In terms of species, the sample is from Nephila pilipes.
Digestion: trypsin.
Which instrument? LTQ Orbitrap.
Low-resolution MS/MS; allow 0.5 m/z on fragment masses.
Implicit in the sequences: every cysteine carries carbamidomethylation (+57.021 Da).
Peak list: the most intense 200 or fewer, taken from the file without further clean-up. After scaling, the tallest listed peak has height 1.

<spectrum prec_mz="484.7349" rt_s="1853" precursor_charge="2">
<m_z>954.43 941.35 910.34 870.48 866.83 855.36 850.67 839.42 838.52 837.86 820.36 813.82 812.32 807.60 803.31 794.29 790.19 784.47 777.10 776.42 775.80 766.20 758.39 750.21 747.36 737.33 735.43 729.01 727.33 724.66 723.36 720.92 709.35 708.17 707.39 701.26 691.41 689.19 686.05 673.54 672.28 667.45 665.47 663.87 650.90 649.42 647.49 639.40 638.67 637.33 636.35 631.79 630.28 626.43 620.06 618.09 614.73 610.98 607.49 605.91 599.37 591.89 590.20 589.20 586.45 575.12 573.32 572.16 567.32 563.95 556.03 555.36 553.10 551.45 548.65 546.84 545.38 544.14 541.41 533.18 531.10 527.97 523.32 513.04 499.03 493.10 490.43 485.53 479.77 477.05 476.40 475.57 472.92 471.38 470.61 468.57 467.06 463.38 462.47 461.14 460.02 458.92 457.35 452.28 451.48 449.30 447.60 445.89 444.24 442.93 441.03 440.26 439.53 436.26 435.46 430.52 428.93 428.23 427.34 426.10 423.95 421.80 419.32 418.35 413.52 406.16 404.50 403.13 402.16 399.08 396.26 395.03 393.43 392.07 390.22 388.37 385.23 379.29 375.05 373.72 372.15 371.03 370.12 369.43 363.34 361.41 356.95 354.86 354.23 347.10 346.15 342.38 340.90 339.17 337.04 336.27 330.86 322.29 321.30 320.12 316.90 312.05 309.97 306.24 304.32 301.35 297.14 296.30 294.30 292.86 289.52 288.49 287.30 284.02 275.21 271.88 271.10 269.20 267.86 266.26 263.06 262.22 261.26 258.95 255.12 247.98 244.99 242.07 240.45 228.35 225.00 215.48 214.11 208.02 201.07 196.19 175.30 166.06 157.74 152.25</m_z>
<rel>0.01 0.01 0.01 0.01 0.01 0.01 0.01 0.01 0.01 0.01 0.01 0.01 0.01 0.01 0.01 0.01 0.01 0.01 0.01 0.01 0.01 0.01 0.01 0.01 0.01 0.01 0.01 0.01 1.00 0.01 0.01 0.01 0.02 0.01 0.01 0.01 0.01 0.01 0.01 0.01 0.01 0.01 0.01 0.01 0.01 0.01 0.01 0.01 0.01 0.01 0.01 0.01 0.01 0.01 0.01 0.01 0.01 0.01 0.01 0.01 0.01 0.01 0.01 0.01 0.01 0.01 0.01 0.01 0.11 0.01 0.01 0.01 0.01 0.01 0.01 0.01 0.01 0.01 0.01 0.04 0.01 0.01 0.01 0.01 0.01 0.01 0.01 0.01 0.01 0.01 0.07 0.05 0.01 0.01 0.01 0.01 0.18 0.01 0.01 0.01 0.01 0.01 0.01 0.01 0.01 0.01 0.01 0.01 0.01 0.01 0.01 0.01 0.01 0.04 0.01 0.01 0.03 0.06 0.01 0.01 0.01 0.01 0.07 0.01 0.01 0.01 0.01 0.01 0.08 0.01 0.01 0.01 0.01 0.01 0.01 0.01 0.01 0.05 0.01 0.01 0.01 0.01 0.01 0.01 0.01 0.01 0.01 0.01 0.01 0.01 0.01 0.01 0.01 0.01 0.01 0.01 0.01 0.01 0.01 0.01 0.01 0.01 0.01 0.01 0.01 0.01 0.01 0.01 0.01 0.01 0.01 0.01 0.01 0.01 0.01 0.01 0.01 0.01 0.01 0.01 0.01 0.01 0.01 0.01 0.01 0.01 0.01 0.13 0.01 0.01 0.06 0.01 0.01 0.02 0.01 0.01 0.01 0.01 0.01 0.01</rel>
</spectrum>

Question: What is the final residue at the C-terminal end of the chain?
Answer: Arginine [R].

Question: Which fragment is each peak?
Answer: 379.29 is y(3) +GFR; 567.32 is y(5) +ST; 727.33 is y(6) +C; 428.23 is y(7)^2 +Q; 242.07 is b(2) +IQ; 402.16 is b(3) +C; 709.35 is y(6)-18; 419.32 is y(7)-18^2; 225.00 is b(2)-17; 475.57 is prec-18^2; 403.13 is b(3)+i

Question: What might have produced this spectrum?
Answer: IQCSTGFR - confident

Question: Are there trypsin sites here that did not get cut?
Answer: No site was missed.

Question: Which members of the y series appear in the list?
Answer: y3, y5, y6 and y7.